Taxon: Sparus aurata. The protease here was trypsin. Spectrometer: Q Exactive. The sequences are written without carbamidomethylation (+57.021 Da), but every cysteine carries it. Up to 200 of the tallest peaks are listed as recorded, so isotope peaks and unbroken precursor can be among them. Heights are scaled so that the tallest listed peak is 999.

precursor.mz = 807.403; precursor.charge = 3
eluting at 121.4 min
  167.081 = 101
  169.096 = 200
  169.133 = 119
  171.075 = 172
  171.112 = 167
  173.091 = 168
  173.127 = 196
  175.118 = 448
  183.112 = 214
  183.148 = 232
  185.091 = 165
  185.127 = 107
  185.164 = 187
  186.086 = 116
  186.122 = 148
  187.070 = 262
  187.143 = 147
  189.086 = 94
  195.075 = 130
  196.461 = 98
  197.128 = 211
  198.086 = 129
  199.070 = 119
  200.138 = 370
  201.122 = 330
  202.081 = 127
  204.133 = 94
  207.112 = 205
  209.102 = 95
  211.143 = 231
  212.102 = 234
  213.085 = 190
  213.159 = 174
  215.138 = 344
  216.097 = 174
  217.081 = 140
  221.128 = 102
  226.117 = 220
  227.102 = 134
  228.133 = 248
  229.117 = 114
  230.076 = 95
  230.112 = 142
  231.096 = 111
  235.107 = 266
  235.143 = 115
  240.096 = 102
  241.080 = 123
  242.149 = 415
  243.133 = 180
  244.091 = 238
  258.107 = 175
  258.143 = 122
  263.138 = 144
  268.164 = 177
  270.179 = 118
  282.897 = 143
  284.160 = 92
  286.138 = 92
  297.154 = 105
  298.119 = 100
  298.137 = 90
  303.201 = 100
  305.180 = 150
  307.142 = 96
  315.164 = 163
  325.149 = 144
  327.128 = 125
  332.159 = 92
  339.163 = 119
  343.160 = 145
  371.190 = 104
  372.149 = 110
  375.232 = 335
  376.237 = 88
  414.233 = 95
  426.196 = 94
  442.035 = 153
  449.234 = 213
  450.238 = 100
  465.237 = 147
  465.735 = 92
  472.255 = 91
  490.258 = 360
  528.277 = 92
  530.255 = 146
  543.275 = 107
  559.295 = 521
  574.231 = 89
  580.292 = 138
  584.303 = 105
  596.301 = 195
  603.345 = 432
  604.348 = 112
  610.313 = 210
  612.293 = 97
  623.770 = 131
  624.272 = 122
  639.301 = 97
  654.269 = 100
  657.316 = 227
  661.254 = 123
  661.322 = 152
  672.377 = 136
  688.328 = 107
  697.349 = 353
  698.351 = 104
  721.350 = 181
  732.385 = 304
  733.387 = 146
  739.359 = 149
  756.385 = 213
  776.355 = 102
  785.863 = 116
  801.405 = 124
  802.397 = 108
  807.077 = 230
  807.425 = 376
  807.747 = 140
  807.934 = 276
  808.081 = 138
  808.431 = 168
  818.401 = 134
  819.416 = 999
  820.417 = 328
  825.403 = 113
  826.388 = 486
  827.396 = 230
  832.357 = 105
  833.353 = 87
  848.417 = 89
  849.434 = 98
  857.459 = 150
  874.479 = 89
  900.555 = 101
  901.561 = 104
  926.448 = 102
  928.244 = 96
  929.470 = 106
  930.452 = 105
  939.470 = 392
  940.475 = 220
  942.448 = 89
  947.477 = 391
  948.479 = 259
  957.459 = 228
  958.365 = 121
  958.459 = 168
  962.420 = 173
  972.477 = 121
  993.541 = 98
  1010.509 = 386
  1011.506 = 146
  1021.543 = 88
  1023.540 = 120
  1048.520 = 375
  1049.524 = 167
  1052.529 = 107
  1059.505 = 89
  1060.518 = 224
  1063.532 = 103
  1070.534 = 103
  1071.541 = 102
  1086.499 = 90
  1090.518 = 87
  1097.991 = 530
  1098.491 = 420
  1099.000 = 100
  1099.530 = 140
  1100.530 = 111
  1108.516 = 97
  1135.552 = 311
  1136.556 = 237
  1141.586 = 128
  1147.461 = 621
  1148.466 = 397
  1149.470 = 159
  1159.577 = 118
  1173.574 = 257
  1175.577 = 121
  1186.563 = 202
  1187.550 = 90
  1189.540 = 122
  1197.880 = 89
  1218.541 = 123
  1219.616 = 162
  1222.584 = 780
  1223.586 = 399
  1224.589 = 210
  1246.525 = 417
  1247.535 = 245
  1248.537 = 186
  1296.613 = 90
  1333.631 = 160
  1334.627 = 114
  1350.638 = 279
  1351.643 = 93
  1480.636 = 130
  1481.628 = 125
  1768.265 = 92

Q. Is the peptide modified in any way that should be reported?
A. The answer is no.

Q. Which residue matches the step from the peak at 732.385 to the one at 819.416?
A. Spacing 87.031 -> serine (S), residue mass 87.032.

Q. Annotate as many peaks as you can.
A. b2 = 173.09, y1 = 175.12, b3-H2O = 268.16, internal-SNI-H2O = 297.15, internal-SNI = 315.16, internal-ENV-H2O = 325.15, internal-ENV = 343.16, internal-LQE = 371.19, internal-QEN = 372.15, y3 = 375.23, y3 M+1 = 376.24, b4 = 414.23, y8-H2O++ = 465.24, y8-H2O++ M+1 = 465.74, y4 = 490.26, b5 = 543.28, y5 = 603.35, y5 M+1 = 604.35, b6-H2O = 639.30, b6 = 657.32, y6 = 732.39, y6 M+1 = 733.39, b7-NH3 = 739.36, b7 = 756.39, y7-NH3 = 802.40, y7 = 819.42, y7 M+1 = 820.42, b8-H2O = 825.40, b8-NH3 = 826.39, b8-NH3 M+1 = 827.40, y8-H2O = 929.47, y8-NH3 = 930.45, y8 = 947.48, y8 M+1 = 948.48, b9 = 957.46, b9 M+1 = 958.46, y9 = 1048.52, y9 M+1 = 1049.52, b10-H2O = 1052.53, y19-NH3++ = 1059.51, b10 = 1070.53, b10 M+1 = 1071.54, y10 = 1135.55, y10 M+1 = 1136.56, y11 = 1222.58, y11 M+1 = 1223.59, y11 M+2 = 1224.59, y12 = 1350.64, y12 M+1 = 1351.64

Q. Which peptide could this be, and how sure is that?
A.
1. ATLQENVSNIQSSTQSEIDSLR (firm)

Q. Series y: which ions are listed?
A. y1, y3, y4, y5, y6, y7, y8, y9, y10, y11 and y12.

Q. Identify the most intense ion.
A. That's y7 at m/z 819.416, in other words the last 7 residues (SEIDSLR), charge 1+.

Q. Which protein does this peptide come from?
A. Uveal autoantigen with coiled-coil domains and ankyrin repeats (UACA, A0A671TN14), residues 786 to 807.

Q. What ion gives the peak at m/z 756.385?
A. mz=756.385; ion=b7; description=the first 7 residues (ATLQENV), charge 1+